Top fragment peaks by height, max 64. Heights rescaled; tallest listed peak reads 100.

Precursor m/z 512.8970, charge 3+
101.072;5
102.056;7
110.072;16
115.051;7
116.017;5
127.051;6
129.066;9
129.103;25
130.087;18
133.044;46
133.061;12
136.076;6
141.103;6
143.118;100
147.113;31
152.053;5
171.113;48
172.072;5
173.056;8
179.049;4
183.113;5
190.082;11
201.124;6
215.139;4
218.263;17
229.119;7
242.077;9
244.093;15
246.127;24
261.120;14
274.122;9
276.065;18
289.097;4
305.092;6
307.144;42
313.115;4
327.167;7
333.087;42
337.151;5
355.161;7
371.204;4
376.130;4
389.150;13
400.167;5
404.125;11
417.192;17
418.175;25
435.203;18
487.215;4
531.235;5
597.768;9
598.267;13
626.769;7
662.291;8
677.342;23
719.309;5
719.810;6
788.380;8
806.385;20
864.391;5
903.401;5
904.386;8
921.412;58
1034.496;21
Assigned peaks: y1 at 147.113; y2 at 307.144; y3 at 435.203; y4 at 677.342; y5 at 806.385; y6 at 921.412; y7 at 1034.496; y8^2 at 597.768; y11^2 at 719.309; b2 at 171.113; y1-H2O at 129.103; y1-NH3 at 130.087; y3-H2O at 417.192; y3-NH3 at 418.175; y5-H2O at 788.380; y6-H2O at 903.401; y6-NH3 at 904.386; b6-H2O at 598.267; a2 at 143.118; internal-AG at 129.066; internal-GD at 173.056; internal-LD-CO at 201.124; internal-LD at 229.119; internal-AGD at 244.093; internal-C(cam)L-CO at 246.127; internal-C(cam)L at 274.122; internal-DC(cam) at 276.065; internal-QC(cam) at 289.097; internal-GDC(cam) at 333.087; internal-K(gg)Q at 371.204; internal-DC(cam)L at 389.150; internal-AGDC(cam) at 404.125; internal-DEK(gg) at 487.215; internal-K(gg)QC(cam) at 531.235; immonium Q at 101.072; immonium E at 102.056; immonium C(cam) at 133.044; y11^2 13C at 719.810
Candidate peptides:
1. VAGDC(cam)LDEK(gg)QC(cam)K (high)
Molecular formula: C60H101N19O24S2 | Calculated monoisotopic mass: 1535.6708 Da | Matched intensity: 79% | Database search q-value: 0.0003 | Protein match: Leucine-rich repeat-containing protein 59 (LRRC59, Q96AG4) | Organism: Homo sapiens

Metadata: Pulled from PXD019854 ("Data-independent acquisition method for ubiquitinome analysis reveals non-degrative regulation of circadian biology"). Sample origin: Homo sapiens. The sample: strain: U2OS; material: cells; treatment: MG132 (proteasome inhibitor); dose: 10 µM; time: 4 h; medium: DMEM with 10% fetal bovine serum; extract: diGly (K-ε-GG) antibody enrichment; fraction: pool P2. Protease for the digest: trypsin. The peptide ions were fragmented by HCD; the mass spectrometer was Q Exactive.